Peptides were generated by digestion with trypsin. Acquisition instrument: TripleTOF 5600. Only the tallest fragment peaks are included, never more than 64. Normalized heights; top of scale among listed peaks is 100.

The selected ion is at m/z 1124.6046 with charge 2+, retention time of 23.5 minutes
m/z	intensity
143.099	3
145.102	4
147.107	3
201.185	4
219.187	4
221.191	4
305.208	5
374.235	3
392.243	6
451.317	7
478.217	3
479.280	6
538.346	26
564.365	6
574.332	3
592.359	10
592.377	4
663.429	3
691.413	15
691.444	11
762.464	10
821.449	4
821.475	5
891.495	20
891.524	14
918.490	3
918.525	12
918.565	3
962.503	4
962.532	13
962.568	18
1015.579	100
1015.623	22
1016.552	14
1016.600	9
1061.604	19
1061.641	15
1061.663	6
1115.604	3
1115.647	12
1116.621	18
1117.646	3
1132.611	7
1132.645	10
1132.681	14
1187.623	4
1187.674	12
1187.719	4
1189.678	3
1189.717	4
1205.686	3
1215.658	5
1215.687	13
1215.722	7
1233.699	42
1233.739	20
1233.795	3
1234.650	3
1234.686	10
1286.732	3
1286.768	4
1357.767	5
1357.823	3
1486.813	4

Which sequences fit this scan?
[+304.2054]-SSLVAEAVATPPPADSK[+304.2054] [0.99]

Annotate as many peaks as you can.
1015.579 y7; 1233.699 b10; 538.346 y2; 891.495 b6; 1061.604 b8; 1116.621 y8; 1215.687 b10-H2O; 962.532 b7; 918.525 y6; 1115.647 precursor-H2O²⁺; 1187.674 y9; 592.359 b3; 1132.645 b9; 762.464 b5; 451.317 y1; 392.243 b1; 479.280 b2; 564.365 a3; 1357.767 y11; 821.475 y5; 1486.813 y12; 1286.732 y10